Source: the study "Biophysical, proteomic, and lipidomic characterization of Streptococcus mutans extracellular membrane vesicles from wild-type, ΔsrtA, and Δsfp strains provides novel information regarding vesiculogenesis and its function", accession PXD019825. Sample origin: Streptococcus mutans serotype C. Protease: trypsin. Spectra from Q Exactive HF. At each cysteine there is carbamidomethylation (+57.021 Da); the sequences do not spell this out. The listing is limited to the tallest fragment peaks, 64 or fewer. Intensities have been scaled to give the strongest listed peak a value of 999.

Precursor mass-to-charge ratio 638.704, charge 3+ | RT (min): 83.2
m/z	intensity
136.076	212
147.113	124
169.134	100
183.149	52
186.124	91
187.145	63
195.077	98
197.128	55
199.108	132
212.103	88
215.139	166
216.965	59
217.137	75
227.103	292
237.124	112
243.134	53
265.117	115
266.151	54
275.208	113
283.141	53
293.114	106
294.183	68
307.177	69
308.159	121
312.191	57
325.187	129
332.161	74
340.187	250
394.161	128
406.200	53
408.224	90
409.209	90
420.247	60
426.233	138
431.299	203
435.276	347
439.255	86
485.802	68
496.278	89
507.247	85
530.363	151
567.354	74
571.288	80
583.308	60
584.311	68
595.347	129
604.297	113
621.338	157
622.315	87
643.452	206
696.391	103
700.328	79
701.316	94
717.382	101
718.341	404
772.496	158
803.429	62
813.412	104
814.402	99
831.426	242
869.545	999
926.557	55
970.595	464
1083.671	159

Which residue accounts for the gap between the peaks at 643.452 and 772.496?
A gap of 129.044 fits glutamate (E), residue mass 129.043.

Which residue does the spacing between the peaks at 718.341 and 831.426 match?
The gap is 113.085, which matches leucine or isoleucine (L/I), residue mass 113.084.

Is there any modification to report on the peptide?
Modifications to report: none.

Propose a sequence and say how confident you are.
  NPLTYEIITPELVGVKK | 0.98

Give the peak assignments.
136.076 immonium Y
147.113 y1
187.145 internal-LT-CO
195.077 b2-NH3
197.128 internal-LT-H2O
199.108 internal-TP
212.103 b2
215.139 internal-LT
227.103 internal-PE
237.124 internal-TY-CO
243.134 internal-EI
265.117 internal-TY
275.208 y2
293.114 internal-YE
294.183 internal-PLT-H2O
307.177 b3-H2O
308.159 b3-NH3
312.191 internal-PLT
325.187 b3
340.187 internal-PEL
394.161 internal-TYE
406.200 internal-YEI
408.224 b4-H2O
409.209 b4-NH3
426.233 b4
431.299 y4
435.276 y8^2
439.255 internal-PELV
485.802 y9^2
496.278 internal-PELVG
507.247 internal-LTYE
530.363 y5
571.288 b5-H2O
595.347 internal-PELVGV
604.297 internal-PLTYE
643.452 y6
700.328 b6-H2O
701.316 b6-NH3
717.382 internal-PLTYEI
718.341 b6
772.496 y7
803.429 a7
813.412 b7-H2O
814.402 b7-NH3
831.426 b7
869.545 y8
970.595 y9
1083.671 y10

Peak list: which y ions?
y1, y2, y4, y5, y6, y7, y8, y9 and y10.